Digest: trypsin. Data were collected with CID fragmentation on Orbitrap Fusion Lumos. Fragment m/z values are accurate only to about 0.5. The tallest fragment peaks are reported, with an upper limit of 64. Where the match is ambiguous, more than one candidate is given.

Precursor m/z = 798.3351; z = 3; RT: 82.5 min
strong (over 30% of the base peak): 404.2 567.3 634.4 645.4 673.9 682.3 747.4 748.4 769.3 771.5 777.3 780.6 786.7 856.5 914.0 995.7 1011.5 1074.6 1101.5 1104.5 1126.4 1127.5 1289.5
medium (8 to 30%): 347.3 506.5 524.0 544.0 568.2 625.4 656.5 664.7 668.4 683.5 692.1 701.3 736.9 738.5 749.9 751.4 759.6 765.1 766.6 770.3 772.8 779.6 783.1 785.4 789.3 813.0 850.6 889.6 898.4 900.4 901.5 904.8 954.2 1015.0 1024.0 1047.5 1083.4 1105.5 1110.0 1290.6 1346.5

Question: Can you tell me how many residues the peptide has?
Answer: The peptide is 19 residues long.

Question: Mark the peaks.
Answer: y3 at 347.3, y4 at 404.2, y5 at 567.3, y6 at 682.3, y7 at 769.3, y8 at 900.4, y9 at 1047.5, y10 at 1104.5, y11 2+ at 634.4, y12 2+ at 692.1, b4 at 668.4, b6 at 898.4, b7 at 1011.5, b8 at 1126.4, b9 at 1289.5, b9 2+ at 645.4, b10 at 1346.5, b10 2+ at 673.9, b11 2+ at 747.4, b12 2+ at 813.0, b13 2+ at 856.5, b14 2+ at 914.0, b15 2+ at 995.7, b16 2+ at 1024.0, b17 2+ at 1074.6, b18 2+ at 1110.0, y7-H2O at 751.4, y11-H2O 2+ at 625.4, b11-H2O 2+ at 738.5, b14-H2O 2+ at 904.8, b16-H2O 2+ at 1015.0, y7 isotope at 770.3, y10 isotope at 1105.5, b8 isotope at 1127.5, b9 isotope at 1290.6

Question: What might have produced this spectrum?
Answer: (+229.16)-SMGYDDLDYGM(+15.99)MSDYGTAR, probability 98%